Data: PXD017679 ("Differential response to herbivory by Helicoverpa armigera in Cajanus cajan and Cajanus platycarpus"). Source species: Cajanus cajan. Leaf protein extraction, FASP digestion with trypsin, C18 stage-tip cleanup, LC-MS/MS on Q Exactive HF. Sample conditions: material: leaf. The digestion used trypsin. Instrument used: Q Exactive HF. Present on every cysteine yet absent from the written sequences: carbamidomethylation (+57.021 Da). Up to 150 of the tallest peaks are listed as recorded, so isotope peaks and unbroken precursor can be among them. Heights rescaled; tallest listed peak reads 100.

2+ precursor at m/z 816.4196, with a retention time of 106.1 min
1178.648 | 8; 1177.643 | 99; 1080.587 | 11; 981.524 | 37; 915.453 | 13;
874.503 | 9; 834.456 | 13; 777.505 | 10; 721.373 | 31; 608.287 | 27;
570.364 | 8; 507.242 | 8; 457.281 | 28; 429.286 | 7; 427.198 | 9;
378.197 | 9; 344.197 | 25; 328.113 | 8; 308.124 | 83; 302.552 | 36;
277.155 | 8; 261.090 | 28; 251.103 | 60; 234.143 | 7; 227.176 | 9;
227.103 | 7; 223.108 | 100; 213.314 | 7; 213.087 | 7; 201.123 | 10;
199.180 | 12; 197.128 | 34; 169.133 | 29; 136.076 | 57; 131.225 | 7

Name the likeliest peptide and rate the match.
SYGFPVFLLTESGSK
Match probability: 0.99

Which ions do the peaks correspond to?
223.108 a2, 1177.643 y11, 308.124 b3, 251.103 b2, 136.076 Imm-Y, 981.524 y9, 197.128 internal-PV, 721.373 y7, 169.133 internal-PV-CO, 457.281 internal-PVFL, 608.287 y6, 344.197 internal-FPV, 834.456 y8, 199.180 internal-LL-CO, 1080.587 y10, 378.197 y4, 227.176 internal-LL, 1178.648 y11 M+1, 507.242 y5, 570.364 internal-PVFLL, 234.143 y2